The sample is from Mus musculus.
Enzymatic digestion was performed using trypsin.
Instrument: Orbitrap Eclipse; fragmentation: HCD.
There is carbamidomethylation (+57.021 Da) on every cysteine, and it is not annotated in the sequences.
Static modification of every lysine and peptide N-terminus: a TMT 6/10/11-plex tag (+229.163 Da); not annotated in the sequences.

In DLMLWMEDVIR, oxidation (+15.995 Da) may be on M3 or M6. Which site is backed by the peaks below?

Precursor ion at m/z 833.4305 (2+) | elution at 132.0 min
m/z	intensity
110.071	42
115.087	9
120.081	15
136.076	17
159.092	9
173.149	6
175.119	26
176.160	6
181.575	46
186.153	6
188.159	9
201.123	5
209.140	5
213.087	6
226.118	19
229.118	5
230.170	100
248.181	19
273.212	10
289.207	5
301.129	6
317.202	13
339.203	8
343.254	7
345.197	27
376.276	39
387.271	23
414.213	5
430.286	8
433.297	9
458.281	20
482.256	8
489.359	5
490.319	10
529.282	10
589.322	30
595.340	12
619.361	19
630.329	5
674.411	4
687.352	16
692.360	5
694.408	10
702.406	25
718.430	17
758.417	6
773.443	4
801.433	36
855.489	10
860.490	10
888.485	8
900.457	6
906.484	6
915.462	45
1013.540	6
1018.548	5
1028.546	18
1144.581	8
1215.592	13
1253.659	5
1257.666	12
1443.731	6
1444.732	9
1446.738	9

M6 is the site: DLMLWM[Oxidation]EDVIR. Fits M6, not M3: b3 at 589.322, b4 at 702.406 and b5 at 888.485.

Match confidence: almost certain
Matched peaks: 175.119 [y1 +R]; 387.271 [y3 +VI]; 345.197 [b1 +D]; 458.281 [b2 +L]; 589.322 [b3 +M]; 702.406 [b4 +L]; 888.485 [b5 +W]; 900.457 [y7-CH4SO]; 1013.540 [y8-CH4SO]; 1144.581 [y9-CH4SO]; 1257.666 [y10-CH4SO]; 1215.592 [b8-CH4SO]; 317.202 [a1]; 430.286 [a2]; 674.411 [a4]; 860.490 [a5]; 801.433 [precursor-CH4SO²⁺]; 159.092 [Imm-W]; 230.170 [tag ion]
Likely co-fragmented peptide: SPDTGLDLPQLLYHVENK, 3+, precursor 833.13. Ions: 376.276 [y1]; 490.319 [y2]; 529.282 [b3]; 619.361 [y3]; 630.329 [b4]; 687.352 [b5]; 718.430 [y4]; 855.489 [y5]; 915.462 [b7]; 1018.548 [y6]; 1028.546 [b8]; 1253.659 [b10]